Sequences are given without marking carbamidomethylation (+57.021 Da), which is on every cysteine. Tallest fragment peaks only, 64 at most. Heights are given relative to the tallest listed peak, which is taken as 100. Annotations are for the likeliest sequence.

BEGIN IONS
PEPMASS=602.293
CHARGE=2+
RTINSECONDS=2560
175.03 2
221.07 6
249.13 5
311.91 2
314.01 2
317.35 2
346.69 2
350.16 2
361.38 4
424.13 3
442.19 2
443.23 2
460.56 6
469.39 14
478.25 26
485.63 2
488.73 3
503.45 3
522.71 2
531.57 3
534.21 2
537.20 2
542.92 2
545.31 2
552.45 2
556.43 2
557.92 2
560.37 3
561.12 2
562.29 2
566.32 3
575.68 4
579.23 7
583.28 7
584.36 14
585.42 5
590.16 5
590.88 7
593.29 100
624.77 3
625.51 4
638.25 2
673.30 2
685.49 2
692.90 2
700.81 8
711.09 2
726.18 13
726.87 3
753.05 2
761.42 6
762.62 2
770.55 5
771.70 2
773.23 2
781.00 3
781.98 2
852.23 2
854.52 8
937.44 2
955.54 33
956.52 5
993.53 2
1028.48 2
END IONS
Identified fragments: 593.29 precursor-H2O 2+, 955.54 y7, 478.25 b4, 469.39 y7-H2O 2+, 726.18 y5, 854.52 y6, 579.23 y4, 221.07 a2, 956.52 y7 iso1, 249.13 b2, 625.51 b5, 361.38 y3, 562.29 y4-NH3
Proposed sequence: TFTQFW[Dioxidation]SVR (0.90)
Cleavages seen: 5 of 8
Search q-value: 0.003

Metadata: Sample origin: Verticillium longisporum. The sample: strain: Vl43; material: culture supernatant (exoproteome); medium: simulated xylem medium; time: 4 days in test medium after 4 days pre-culture. The protein sample was treated with trypsin for digestion. Acquisition: CID on LTQ Orbitrap Velos. Fragment tolerance: 0.5 m/z.